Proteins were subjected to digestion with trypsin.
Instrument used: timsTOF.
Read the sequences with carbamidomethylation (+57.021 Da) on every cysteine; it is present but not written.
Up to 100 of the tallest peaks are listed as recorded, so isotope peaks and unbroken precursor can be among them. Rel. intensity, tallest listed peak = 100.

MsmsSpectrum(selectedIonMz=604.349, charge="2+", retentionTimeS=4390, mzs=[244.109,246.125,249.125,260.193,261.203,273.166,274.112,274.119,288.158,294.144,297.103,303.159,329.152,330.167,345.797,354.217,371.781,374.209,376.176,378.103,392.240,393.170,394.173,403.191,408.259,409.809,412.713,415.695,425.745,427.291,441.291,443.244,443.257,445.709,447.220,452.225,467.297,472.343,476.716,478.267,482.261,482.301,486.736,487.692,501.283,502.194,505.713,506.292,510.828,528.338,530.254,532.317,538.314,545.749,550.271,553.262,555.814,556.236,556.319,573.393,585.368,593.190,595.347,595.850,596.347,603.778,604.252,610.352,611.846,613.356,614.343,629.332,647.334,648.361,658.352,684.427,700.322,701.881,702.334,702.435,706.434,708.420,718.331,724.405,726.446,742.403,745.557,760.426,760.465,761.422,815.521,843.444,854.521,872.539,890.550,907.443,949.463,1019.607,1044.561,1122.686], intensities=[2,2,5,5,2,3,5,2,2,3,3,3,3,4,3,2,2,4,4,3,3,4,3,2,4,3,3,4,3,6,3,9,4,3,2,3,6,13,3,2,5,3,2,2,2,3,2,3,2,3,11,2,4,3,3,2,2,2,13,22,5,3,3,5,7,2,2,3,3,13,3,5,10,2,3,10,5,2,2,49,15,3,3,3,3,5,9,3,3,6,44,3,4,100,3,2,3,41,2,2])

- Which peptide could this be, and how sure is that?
  #1 STFGLETVLIK 0.99

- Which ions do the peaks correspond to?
  872.539: y8
702.435: y6
815.521: y7
1019.607: y9
573.393: y5
472.343: y4
684.427: y6-H2O
443.244: internal-LETV
427.291: internal-TVLI
260.193: y2
408.259: y7++
854.521: y8-H2O
393.170: b4
595.347: precursor-H2O++
718.331: b7-H2O
447.220: internal-FGLE